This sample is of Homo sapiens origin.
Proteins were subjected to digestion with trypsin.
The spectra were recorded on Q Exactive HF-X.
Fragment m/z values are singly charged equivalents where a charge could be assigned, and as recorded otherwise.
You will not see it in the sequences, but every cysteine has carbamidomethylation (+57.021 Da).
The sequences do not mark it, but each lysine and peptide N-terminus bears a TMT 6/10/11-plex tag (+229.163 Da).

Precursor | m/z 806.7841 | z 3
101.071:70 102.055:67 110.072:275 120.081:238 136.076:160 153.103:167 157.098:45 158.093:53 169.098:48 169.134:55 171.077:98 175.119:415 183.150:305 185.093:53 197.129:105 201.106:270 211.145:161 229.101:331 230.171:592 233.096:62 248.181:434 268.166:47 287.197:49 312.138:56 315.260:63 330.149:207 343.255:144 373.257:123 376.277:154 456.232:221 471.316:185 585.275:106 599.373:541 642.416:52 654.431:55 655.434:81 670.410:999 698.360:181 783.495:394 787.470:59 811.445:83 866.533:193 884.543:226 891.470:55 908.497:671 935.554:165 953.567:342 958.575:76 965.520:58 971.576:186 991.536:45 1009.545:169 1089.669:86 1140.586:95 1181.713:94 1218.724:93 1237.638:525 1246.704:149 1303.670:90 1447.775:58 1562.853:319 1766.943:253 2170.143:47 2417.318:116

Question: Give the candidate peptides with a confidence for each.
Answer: IQQALTSPLPMTPILEGSHR (0.99)

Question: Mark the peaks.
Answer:
mz,ion
101.071,imm(Q)
102.055,imm(E)
110.072,imm(H)
157.098,internal SP-CO
158.093,y1-NH3
175.119,y1
183.150,internal PL-CO
185.093,internal SP
201.106,internal PM-CO
211.145,internal PL
229.101,internal PM
230.171,tag ion
233.096,internal MT
312.138,internal PMT-H2O
315.260,a1
330.149,internal PMT
343.255,b1
456.232,y4
471.316,b2
585.275,y5
599.373,b3
642.416,a4
670.410,b4
698.360,y6
783.495,b5
811.445,y7
866.533,b6-H2O
884.543,b6
891.470,y8-NH3
908.497,y8
953.567,b7-H2O
965.520,y18-H2O(2+)
971.576,b7
991.536,y9-H2O
1009.545,y9
1140.586,y10
1181.713,b9
1237.638,y11
1447.775,y13

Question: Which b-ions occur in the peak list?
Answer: b1, b2, b3, b4, b5, b6, b7 and b9.

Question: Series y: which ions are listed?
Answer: y1, y4, y5, y6, y7, y8, y9, y10, y11 and y13.

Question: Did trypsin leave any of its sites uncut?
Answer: Count: 0.

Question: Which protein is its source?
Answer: Phosphatase and actin regulator 4 (PHACTR4, Q8IZ21), residues 421 to 440.